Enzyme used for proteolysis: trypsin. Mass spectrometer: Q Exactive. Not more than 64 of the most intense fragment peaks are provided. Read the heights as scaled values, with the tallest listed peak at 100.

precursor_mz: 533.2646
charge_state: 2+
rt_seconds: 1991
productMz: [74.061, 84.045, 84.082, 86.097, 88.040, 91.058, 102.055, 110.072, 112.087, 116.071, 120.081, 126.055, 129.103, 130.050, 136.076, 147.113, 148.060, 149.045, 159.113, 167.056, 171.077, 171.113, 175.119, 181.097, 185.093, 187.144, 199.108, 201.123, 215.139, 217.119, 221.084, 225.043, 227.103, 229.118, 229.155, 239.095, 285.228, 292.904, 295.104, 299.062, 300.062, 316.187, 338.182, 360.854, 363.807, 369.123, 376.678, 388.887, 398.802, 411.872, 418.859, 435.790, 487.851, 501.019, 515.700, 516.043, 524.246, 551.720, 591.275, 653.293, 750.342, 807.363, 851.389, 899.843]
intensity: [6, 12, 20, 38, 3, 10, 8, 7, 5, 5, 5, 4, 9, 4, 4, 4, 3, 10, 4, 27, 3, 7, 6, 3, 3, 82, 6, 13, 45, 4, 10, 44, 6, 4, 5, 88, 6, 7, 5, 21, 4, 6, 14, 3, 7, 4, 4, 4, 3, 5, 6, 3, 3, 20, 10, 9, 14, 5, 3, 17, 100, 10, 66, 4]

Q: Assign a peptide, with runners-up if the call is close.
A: TITPEGEYR
Certainty: confident
Other contenders: none

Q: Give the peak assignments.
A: 750.342 y6 | 187.144 a2 | 851.389 y7 | 215.139 b2 | 86.097 Imm-L/I | 653.293 y5 | 338.182 y2 | 524.246 y4 | 84.045 Imm-E-H2O | 102.055 Imm-E | 171.113 TP-CO internal | 175.119 y1 | 74.061 a1 | 199.108 TP internal | 227.103 PE internal | 316.187 b3 | 112.087 Imm-R-NH3 | 136.076 Imm-Y | 181.097 TP-H2O internal

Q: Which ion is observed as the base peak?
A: The peak at m/z 750.342 belongs to y6, i.e. the last 6 residues (PEGEYR), charge 1+.

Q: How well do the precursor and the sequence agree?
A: Calc. m/z 533.2642, error +0.8 ppm.

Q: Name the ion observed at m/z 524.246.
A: The peak at m/z 524.246 is the ion y4, which here means the last 4 residues (GEYR), charge 1+.